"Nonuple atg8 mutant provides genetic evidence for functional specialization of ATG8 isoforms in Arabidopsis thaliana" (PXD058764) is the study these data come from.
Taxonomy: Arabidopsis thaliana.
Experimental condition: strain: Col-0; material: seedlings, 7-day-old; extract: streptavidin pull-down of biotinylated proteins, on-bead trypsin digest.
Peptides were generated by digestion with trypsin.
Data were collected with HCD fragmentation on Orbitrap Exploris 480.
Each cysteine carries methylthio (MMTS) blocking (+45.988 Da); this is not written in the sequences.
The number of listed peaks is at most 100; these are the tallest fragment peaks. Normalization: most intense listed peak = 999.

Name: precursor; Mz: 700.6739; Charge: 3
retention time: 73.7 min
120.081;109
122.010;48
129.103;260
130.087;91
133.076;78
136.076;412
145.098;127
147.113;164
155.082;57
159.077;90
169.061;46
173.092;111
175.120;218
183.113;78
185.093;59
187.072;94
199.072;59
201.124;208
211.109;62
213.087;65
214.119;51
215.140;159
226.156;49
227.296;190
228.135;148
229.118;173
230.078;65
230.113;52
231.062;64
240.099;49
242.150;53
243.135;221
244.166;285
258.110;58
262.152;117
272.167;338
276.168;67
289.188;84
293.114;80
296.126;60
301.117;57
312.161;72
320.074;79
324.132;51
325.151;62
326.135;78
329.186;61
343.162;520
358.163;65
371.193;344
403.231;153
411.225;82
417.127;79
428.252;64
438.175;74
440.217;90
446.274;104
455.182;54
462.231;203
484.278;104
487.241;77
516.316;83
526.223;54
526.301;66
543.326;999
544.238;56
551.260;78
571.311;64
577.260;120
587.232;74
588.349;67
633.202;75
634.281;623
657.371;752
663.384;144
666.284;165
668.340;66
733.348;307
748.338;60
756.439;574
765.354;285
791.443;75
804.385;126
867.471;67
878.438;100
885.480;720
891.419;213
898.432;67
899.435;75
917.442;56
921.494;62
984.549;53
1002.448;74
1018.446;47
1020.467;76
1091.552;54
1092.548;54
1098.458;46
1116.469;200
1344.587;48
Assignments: 543.326 (y5); 657.371 (y6); 885.480 (y8); 756.439 (y7); 343.162 (int EVN); 371.193 (b3); 272.167 (y5++); 765.354 (y14++); 243.135 (b2); 175.120 (y1); 1116.469 (b10); 215.140 (a2); 484.278 (b4); 446.274 (y4); 440.217 (int EVNP); 417.127 (int GEDD); 276.168 (y2); 867.471 (y8-H2O); 526.301 (y5-NH3); 571.311 (b5); 325.151 (int EVN-H2O); 329.186 (y6++); 984.549 (y9); 1344.587 (b12); 1098.458 (b10-H2O)
Leading candidate: LEQLSEGEDDVEVNPGLTR 0.99
PTMs: none
Precursor error: -0.9 ppm
Share of listed intensity explained: 44%
Neutral mass: 2099.000 Da